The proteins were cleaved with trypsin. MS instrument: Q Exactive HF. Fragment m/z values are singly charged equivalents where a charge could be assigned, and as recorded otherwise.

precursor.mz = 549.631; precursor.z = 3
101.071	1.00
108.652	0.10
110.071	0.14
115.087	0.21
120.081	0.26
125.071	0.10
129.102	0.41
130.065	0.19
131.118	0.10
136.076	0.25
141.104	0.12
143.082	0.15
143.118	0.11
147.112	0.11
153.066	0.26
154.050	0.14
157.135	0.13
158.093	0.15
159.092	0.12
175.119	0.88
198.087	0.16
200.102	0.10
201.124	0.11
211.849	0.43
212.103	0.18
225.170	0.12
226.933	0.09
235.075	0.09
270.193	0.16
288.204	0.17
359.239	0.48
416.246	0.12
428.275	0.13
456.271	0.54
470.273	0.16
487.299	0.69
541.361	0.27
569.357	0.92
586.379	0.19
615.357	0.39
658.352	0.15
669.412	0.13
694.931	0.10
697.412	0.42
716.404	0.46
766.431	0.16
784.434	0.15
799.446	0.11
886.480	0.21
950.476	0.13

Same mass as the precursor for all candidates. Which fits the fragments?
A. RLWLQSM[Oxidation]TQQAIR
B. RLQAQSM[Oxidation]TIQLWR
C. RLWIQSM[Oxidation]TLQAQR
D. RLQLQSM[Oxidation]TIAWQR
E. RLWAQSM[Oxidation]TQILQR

A, namely RLWLQSM[Oxidation]TQQAIR.

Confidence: 0.99
Peaks accounted for: immonium Q 101.07, y1-NH3 158.09, immonium W 159.09, y1 175.12, internal QA 200.10, internal SM[Oxidation] 235.08, b2 270.19, y2 288.20, y3 359.24, a3 428.28, b3 456.27, y4-NH3 470.27, y4 487.30, a4 541.36, b4 569.36, y5 615.36, b5 697.41, y6 716.40, b6-H2O 766.43, y7-CH4SO 799.45, y8-CH4SO 886.48, y8 950.48